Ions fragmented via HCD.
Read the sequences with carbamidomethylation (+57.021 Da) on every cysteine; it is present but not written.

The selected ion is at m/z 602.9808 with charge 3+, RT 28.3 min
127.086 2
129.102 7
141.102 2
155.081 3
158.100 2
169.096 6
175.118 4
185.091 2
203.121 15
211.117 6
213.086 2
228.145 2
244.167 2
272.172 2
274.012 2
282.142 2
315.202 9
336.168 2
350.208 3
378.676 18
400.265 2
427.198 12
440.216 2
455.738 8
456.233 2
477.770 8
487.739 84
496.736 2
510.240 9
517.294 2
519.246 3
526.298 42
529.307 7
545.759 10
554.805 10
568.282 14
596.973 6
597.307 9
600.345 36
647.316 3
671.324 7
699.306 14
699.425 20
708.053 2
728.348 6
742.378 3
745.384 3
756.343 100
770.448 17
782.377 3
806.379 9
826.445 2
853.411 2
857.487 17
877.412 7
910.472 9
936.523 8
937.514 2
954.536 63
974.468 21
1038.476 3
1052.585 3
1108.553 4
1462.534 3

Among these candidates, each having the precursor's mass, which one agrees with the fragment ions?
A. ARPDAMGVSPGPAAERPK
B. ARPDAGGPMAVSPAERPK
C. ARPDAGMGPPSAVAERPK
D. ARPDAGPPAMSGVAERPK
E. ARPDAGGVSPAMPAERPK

Answer: C, ARPDAGMGPPSAVAERPK.

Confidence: 0.99
Peak identities:
b8 756.343
y9 954.536
y10^2 526.298
y5 600.345
b8^2 378.676
y8 857.487
y7 770.448
b6 568.282
b9^2 427.198
y11^2 554.805
b12-H2O^2 545.759
prec-NH3^3 597.307
b11-H2O^2 510.240
y9^2 477.770
y9-H2O 936.523
y4 529.307
y1-H2O 129.102
a8 728.348
b2-NH3 211.117
prec-H2O^3 596.973
b16^2 782.377
y6^2 350.208
b11^2 519.246
int. GP 155.081
int. GP-CO 127.086
y10-H2O^2 517.294
y3 400.265
int. PPS 282.142
y9-NH3 937.514
b2 228.145
y2 244.167
int. PD 213.086
int. PS 185.091
b4 440.216